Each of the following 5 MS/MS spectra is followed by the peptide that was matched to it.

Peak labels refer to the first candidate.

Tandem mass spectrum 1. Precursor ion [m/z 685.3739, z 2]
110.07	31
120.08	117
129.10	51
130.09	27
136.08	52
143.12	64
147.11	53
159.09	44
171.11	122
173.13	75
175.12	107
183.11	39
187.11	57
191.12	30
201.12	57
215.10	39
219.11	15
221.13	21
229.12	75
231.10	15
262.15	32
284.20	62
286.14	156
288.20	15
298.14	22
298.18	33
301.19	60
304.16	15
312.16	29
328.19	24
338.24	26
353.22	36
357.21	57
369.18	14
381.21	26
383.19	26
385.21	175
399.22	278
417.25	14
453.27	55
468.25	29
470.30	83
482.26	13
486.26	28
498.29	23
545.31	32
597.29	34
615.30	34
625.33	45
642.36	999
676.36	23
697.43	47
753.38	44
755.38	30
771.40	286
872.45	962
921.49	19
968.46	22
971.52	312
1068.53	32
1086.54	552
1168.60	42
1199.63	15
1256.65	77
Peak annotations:
143.12	a(2)
171.11	b(2)
173.13	internal VT-CO
175.12	y(1)
183.11	internal VT-H2O
187.11	internal DV-CO
201.12	internal VT
215.10	internal DV
229.12	internal ID
231.10	internal TE
284.20	b(3)
286.14	internal GID
304.16	y(2)
328.19	internal IDV
381.21	b(4)-H2O
385.21	internal GIDV
399.22	b(4)
417.25	y(3)
468.25	internal PGALE
470.30	a(5)
486.26	y(9)++
498.29	b(5)
545.31	y(5)
625.33	y(6)-NH3
642.36	y(6)
676.36	parent-H2O++
771.40	y(7)
872.45	y(8)
971.52	y(9)
1068.53	y(10)-H2O
1086.54	y(10)
1199.63	y(11)
1256.65	y(12)
Peptide: LGIDVTEPGALER
Confidence: 0.90
Precursor error: +6.1 ppm
Share of listed intensity explained: 81%
Species: Sordaria macrospora

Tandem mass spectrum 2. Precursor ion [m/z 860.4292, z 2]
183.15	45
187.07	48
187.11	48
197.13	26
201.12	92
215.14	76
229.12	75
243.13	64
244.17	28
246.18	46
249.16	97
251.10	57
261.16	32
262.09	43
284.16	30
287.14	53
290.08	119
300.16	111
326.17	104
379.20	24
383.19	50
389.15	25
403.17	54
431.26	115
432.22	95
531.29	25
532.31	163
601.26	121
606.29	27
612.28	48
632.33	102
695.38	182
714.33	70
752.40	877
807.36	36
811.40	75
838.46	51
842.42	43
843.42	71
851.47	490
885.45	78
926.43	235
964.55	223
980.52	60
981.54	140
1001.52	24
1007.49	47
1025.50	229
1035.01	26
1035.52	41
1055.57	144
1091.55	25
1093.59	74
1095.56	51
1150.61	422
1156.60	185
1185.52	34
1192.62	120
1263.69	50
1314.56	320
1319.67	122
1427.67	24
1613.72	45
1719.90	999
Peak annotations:
383.19	b(4)-H2O
885.45	y(7)
980.52	y(8)-H2O
1035.52	b(10)
1055.57	y(9)
1156.60	y(10)
1319.67	y(11)
Peptide: EASIYTGITVAEYFR
Confidence: 0.90
Precursor error: -4.5 ppm
Share of listed intensity explained: 9%
Species: Sordaria macrospora

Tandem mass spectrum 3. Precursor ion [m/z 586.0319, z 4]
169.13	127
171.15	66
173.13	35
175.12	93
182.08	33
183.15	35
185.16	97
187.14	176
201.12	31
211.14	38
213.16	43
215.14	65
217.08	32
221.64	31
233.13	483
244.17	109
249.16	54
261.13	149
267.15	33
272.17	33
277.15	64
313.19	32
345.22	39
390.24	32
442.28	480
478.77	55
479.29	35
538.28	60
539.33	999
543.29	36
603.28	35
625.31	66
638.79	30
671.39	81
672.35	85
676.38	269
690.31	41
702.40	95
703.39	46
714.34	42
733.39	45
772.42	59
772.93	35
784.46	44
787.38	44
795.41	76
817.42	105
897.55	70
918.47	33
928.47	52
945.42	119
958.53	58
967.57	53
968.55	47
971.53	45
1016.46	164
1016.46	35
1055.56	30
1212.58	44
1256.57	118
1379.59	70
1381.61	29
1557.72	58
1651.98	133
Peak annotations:
175.12	y(1)
183.15	internal IP-CO
211.14	internal IP
217.08	internal TD
221.64	y(4)++
233.13	a(2)
261.13	b(2)
313.19	internal PSK
345.22	y(3)
442.28	y(4)
539.33	y(5)
638.79	b(11)++
702.40	y(6)
817.42	y(7)
918.47	y(8)
1212.58	b(11)-CH4SO
Peptide: M[Oxidation]IPSKPM[Oxidation]C[Carbamidomethyl]VEAFTDYPPLGR
Confidence: 0.99
Precursor error: +1.4 ppm
Share of listed intensity explained: 46%
Species: Sordaria macrospora

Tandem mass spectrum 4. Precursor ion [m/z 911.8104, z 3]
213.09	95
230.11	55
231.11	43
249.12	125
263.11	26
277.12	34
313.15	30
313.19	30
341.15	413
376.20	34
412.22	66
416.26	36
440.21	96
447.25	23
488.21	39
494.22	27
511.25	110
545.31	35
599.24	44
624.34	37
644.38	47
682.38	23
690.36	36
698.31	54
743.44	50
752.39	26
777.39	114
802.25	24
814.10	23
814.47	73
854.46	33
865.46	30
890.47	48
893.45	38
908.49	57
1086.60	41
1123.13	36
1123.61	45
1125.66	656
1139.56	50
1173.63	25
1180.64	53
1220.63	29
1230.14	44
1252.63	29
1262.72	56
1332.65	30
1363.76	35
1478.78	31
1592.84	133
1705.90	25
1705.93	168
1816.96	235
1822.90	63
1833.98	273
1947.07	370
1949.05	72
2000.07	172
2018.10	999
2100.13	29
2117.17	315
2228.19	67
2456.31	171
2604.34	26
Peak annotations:
213.09	internal PD
249.12	a(2)
277.12	b(2)
313.19	internal AIQ
341.15	internal PDQ
416.26	y(3)
440.21	internal PDQV
488.21	internal FPDQ
511.25	internal PDQVA
545.31	y(4)
599.24	b(5)-H2O
624.34	internal PDQVAI
644.38	y(5)
682.38	y(12)++
698.31	b(6)-H2O
743.44	y(6)
814.47	y(7)
908.49	y(16)-H2O++
1123.13	y(20)++
1125.66	y(10)
1180.64	y(21)++
1220.63	y(22)-NH3++
1262.72	y(11)
1363.76	y(12)
1478.78	y(13)
1592.84	y(14)
1705.93	y(15)
1816.96	y(16)-NH3
1833.98	y(16)
1947.07	y(17)
2000.07	y(18)-H2O
2018.10	y(18)
2100.13	y(19)-NH3
2117.17	y(19)
2228.19	y(20)-NH3
2604.34	y(23)
Peptide: EFPDQVAIQLNDTHPTLAVVELQR
Confidence: 0.99
Precursor error: -1.5 ppm
Share of listed intensity explained: 80%
Species: Sordaria macrospora

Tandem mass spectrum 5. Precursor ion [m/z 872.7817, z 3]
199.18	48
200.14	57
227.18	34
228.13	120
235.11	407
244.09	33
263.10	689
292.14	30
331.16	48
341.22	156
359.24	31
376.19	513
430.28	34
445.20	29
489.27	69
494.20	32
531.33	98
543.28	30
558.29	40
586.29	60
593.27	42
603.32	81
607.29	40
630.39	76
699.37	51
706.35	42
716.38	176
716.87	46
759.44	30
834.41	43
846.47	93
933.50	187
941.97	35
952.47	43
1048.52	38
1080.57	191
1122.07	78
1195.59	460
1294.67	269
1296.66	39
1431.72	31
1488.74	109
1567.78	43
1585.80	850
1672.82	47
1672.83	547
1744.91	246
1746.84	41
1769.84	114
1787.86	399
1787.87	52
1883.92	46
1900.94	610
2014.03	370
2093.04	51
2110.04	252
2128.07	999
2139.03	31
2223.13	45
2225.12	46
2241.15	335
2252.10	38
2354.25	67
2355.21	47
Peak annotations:
199.18	internal LI-CO
200.14	internal IN-CO
227.18	internal LI
228.13	internal IN
235.11	a(2)
263.10	b(2)
292.14	internal PGH
341.22	internal LIN
359.24	y(3)
376.19	b(3)
430.28	y(4)
489.27	b(4)
531.33	y(5)
586.29	b(5)-NH3
603.32	b(5)
630.39	y(6)
699.37	b(6)-NH3
759.44	y(7)
846.47	y(8)
933.50	y(9)
941.97	y(18)-H2O++
1080.57	y(10)
1195.59	y(11)
1294.67	y(12)
1431.72	y(13)
1488.74	y(14)
1567.78	y(15)-H2O
1585.80	y(15)
1672.83	y(16)
1769.84	y(17)-H2O
1787.86	y(17)
1883.92	y(18)-NH3
1900.94	y(18)
2014.03	y(19)
2110.04	y(20)-H2O
2128.07	y(20)
2223.13	y(21)-H2O
2241.15	y(21)
2354.25	y(22)
Peptide: DFLINLIDSPGHVDFSSEVTAALR
Confidence: 0.98
Precursor error: +0.1 ppm
Share of listed intensity explained: 86%
Species: Sordaria macrospora

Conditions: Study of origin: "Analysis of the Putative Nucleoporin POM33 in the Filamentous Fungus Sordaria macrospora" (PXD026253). Material from Sordaria macrospora was analysed. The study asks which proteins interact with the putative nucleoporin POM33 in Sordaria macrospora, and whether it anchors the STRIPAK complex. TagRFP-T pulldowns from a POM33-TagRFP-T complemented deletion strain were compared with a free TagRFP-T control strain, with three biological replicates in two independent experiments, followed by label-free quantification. The proteins had been digested by trypsin. The measurements were made on Q Exactive HF. Fragments with a clear isotope pattern were recalculated as singly charged ions.